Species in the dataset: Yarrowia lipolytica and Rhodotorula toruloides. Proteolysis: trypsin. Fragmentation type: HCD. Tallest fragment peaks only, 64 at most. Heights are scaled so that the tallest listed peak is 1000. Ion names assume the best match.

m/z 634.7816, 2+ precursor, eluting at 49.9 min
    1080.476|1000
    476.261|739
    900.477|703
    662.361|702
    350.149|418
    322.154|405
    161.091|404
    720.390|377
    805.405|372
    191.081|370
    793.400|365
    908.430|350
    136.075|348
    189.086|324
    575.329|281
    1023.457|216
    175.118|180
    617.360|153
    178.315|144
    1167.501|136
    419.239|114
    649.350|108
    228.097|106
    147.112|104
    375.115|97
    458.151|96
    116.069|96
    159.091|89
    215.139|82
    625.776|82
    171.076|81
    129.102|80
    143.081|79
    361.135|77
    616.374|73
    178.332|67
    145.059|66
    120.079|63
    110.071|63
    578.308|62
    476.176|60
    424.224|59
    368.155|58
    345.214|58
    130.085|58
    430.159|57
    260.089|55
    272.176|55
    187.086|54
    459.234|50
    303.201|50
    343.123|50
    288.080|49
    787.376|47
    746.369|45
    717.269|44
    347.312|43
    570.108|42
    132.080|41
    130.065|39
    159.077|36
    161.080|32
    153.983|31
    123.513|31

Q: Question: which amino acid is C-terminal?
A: R = arginine.

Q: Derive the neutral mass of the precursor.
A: With 1.00728 as the proton mass, (m/z − 1.00728) × 2 = 1267.549 Da.

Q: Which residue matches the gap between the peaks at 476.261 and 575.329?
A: The gap is 99.068, which matches valine (V), residue mass 99.068.

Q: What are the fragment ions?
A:
- y1 +R, 175.118
- y3 +PF, 419.239
- y4 +G, 476.261
- y5 +V, 575.329
- y6 +S, 662.361
- y7 +M, 793.400
- y8 +D, 908.430
- y9 +D, 1023.457
- y10 +G, 1080.476
- y11 +S, 1167.501
- b2 +TS, 189.086
- b4 +GD, 361.135
- y4-NH3, 459.234
- b2-H2O, 171.076
- b3-H2O, 228.097
- b4-H2O, 343.123
- b5-H2O, 458.151
- a2, 161.091
- precursor-H2O++, 625.776
- int SG, 145.059
- int SGD, 260.089
- int GDD, 288.080
- int SGDD, 375.115
- immonium F, 120.079

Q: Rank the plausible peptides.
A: TSGDDMSVGPFR (0.99)

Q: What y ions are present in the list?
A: y1, y3, y4, y5, y6, y7, y8, y9, y10 and y11.

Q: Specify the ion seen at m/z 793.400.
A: The peak at m/z 793.400 is assigned to y7, which represents the last 7 residues (MSVGPFR), charge 1+.

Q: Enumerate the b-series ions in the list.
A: b2 and b4.

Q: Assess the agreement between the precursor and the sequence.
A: By calculation the m/z is 634.7824, which means an error of -1.3 ppm.